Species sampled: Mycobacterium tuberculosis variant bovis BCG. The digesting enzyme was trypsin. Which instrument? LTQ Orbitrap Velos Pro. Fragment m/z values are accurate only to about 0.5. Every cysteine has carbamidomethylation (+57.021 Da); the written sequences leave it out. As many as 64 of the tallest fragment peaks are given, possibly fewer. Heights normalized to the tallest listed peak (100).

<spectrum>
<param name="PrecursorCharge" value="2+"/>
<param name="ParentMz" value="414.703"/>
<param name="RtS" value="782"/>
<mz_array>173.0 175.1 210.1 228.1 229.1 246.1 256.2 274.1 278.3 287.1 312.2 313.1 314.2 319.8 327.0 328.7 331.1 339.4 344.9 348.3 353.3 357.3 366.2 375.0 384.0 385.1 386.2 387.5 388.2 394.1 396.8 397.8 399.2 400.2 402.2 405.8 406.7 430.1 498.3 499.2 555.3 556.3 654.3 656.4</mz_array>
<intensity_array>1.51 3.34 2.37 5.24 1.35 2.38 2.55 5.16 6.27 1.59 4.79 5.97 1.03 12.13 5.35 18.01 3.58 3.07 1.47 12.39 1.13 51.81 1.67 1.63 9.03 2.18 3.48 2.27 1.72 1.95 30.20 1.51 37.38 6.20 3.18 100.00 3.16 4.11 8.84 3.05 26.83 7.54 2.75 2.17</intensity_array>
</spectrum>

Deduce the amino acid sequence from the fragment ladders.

Neutral precursor mass: 827.391 Da, from m/z 414.703 at charge 2+.

y ions: C-terminus first, starting mass water plus a proton (19.018):
y1 175.1: +156.1 = R
y2 312.2: +137.1 = H
y3 399.2: +87.0 = S
y4 498.3: +99.1 = V
y5 555.3: +57.0 = G
y6 656.4: +101.1 = T
From the last y ion to the intact peptide (MH+): 172.0 = a gap (could be A + T, or D + G, in either order)

b ladder, read from the N-terminal end, beginning with a proton (1.007):
b? 274.1: +273.1 = a gap (could be C(+57.02) + L/I, or S + W, in either order)
b? 331.1: +57.0 = G
b? 430.1: +99.0 = V
b? 654.3: +224.2 = a gap (could be H + S, in either order)
Difference between MH+ less water and the last b ion: 156.1 = R

Sequence with mass gaps: [gap 172.0]TGVSHR.

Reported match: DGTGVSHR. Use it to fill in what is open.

DG weighs 172.048, for the gap of 172.0.
The peptide's calculated mass is 827.389 Da.

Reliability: 99%
Marked peaks: 175.1 y1, 246.1 a3, 256.2 b3-H2O, 274.1 b3, 278.3 y5^2+, 312.2 y2, 313.1 b4-H2O, 319.8 y6-H2O^2+, 328.7 y6^2+, 331.1 b4, 348.3 y7-H2O^2+, 357.3 y7^2+, 399.2 y3, 400.2 y3 iso1, 402.2 a5, 405.8 p-H2O^2+, 430.1 b5, 498.3 y4, 555.3 y5, 556.3 y5 iso1, 654.3 b7, 656.4 y6